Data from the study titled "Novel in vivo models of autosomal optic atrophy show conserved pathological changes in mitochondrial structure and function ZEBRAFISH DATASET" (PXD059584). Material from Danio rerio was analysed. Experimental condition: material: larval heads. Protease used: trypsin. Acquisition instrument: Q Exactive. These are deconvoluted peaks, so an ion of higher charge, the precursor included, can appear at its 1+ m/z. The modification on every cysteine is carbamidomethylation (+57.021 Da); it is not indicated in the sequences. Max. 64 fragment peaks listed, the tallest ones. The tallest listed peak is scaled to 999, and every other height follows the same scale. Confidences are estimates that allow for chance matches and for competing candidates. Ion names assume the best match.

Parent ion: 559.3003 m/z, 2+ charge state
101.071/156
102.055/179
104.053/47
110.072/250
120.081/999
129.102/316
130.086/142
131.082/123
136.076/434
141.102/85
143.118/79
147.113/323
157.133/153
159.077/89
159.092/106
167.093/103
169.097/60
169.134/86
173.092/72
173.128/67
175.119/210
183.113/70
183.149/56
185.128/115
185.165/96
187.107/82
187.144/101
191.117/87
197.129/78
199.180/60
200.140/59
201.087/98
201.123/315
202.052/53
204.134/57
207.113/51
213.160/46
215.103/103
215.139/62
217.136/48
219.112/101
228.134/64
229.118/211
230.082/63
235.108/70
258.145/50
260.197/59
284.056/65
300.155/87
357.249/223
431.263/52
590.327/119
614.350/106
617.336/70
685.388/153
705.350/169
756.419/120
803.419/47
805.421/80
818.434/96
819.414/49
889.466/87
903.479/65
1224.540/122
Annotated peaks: 147.113 y1; 260.197 y2; 357.249 y3; 614.350 y6; 685.388 y7; 756.419 y8; 215.103 b2; 129.102 y1-H2O; 130.086 y1-NH3; 187.107 a2; 102.055 immonium E; 120.081 immonium F
Best hit: VDFAAAGEPLK
Probability correct: 99%
Modified residues: none; Molecular formula: C51H80N12O16; Monoisotopic mass: 1116.5815 Da; Explained intensity: 35%; Cleavages seen: 7 of 10; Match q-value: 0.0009; Taxon: Danio rerio; Neutral mass: 1116.586 Da; Stretches of unproven order: V1-D2, A6-E8